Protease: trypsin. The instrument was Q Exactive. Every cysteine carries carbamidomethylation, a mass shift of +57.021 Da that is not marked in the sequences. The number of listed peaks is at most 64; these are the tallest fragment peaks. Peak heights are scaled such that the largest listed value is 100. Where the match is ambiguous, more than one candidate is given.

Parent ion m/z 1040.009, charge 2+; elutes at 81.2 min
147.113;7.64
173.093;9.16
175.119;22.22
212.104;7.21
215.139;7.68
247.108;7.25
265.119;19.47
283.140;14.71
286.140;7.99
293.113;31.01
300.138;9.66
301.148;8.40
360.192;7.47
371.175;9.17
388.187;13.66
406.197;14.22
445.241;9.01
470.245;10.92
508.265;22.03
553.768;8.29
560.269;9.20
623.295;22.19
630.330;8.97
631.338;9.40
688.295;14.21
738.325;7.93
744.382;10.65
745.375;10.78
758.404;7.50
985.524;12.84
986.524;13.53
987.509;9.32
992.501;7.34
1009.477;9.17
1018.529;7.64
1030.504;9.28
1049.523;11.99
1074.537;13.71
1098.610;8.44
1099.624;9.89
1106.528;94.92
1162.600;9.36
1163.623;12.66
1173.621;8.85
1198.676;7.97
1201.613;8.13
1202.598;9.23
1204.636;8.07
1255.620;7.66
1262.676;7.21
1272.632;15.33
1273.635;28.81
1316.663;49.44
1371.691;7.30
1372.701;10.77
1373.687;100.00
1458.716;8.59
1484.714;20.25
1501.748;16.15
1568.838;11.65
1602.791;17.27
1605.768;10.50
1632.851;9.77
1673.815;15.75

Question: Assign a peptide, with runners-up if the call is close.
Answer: EYIATQGPLPGTIDDFWR (almost certain, 99%)

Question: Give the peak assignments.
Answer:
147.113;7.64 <none>
173.093;9.16 <internal-AT>
175.119;22.22 <y1>
212.104;7.21 <none>
215.139;7.68 <internal-TI>
247.108;7.25 <none>
265.119;19.47 <a2>
283.140;14.71 <internal-QGP>
286.140;7.99 <none>
293.113;31.01 <b2>
300.138;9.66 <none>
301.148;8.40 <none>
360.192;7.47 <none>
371.175;9.17 <none>
388.187;13.66 <b3-H2O>
406.197;14.22 <b3>
445.241;9.01 <none>
470.245;10.92 <none>
508.265;22.03 <y3>
553.768;8.29 <y9++>
560.269;9.20 <b5-H2O>
623.295;22.19 <y4>
630.330;8.97 <none>
631.338;9.40 <none>
688.295;14.21 <none>
738.325;7.93 <y5>
744.382;10.65 <none>
745.375;10.78 <none>
758.404;7.50 <none>
985.524;12.84 <none>
986.524;13.53 <none>
987.509;9.32 <none>
992.501;7.34 <none>
1009.477;9.17 <y8>
1018.529;7.64 <none>
1030.504;9.28 <none>
1049.523;11.99 <none>
1074.537;13.71 <none>
1098.610;8.44 <none>
1099.624;9.89 <none>
1106.528;94.92 <y9>
1162.600;9.36 <none>
1163.623;12.66 <none>
1173.621;8.85 <none>
1198.676;7.97 <none>
1201.613;8.13 <none>
1202.598;9.23 <none>
1204.636;8.07 <none>
1255.620;7.66 <none>
1262.676;7.21 <none>
1272.632;15.33 <none>
1273.635;28.81 <none>
1316.663;49.44 <y11>
1371.691;7.30 <none>
1372.701;10.77 <none>
1373.687;100.00 <y12>
1458.716;8.59 <none>
1484.714;20.25 <y13-NH3>
1501.748;16.15 <y13>
1568.838;11.65 <none>
1602.791;17.27 <y14>
1605.768;10.50 <none>
1632.851;9.77 <none>
1673.815;15.75 <y15>

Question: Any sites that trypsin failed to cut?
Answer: No site was missed.

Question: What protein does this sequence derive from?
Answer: Protein-tyrosine-phosphatase (DPMN_054881, A0A9D4CR81), residues 1011 to 1028; number of other genes with the same peptide: 1.

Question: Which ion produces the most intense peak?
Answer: The signal at m/z 1373.687 is annotated y12: the last 12 residues (GPLPGTIDDFWR), charge 1+.

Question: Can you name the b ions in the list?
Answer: b2 and b3.